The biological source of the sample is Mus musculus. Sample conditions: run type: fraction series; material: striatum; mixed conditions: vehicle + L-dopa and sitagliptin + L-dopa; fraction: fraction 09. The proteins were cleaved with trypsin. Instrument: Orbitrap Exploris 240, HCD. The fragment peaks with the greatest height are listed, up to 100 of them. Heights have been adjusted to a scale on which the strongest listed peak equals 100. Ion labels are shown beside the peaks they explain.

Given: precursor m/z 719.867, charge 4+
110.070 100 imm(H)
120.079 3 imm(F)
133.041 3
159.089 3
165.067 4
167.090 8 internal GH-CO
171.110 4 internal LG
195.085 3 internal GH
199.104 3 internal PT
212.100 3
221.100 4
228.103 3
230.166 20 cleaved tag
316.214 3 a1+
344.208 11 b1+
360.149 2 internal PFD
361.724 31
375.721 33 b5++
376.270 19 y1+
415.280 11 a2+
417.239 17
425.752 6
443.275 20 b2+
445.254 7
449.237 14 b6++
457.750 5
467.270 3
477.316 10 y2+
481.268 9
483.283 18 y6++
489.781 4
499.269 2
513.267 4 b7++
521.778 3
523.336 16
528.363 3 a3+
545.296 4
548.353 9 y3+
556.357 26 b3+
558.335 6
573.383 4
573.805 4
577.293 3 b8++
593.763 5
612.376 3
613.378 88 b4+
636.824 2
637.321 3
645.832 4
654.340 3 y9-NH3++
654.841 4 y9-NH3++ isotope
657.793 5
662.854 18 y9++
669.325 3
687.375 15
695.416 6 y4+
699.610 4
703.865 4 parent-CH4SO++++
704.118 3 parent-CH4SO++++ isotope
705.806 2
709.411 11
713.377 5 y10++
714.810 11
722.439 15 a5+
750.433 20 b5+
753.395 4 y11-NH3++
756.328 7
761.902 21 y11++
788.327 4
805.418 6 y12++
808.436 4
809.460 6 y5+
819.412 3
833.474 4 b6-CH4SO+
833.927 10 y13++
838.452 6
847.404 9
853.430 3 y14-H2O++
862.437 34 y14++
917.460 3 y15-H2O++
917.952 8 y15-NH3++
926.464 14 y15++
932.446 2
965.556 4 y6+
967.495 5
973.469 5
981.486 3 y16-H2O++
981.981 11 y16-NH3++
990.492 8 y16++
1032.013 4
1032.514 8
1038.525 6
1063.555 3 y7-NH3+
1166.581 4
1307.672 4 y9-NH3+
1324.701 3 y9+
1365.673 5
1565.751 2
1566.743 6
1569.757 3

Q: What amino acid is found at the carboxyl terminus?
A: Lysine [K].

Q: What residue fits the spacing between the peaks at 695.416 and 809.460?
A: It works out to 114.044, which fits asparagine (N) (residue mass 114.043).

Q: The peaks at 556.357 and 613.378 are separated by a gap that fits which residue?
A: Spacing 57.021 -> glycine (G), residue mass 57.021.

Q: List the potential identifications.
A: [TMT6plex]-NVLGHM[Oxidation]QQGGSPTPFDRNFATK[TMT6plex]
ID confidence: confident
Another precursor seems to contribute: [TMT6plex]-SQLEC[Carbamidomethyl]HSDQNM[Oxidation]HQAEEWFK[TMT6plex] (4+, m/z 720.33): b2+ = 445.254 | y2+ = 523.336 | b3+ = 558.335 | b4+ = 687.375 | y3+ = 709.411 | y4+ = 838.452 | b5+ = 847.404 | y5+ = 967.495 | y6+ = 1038.525 | y7+ = 1166.581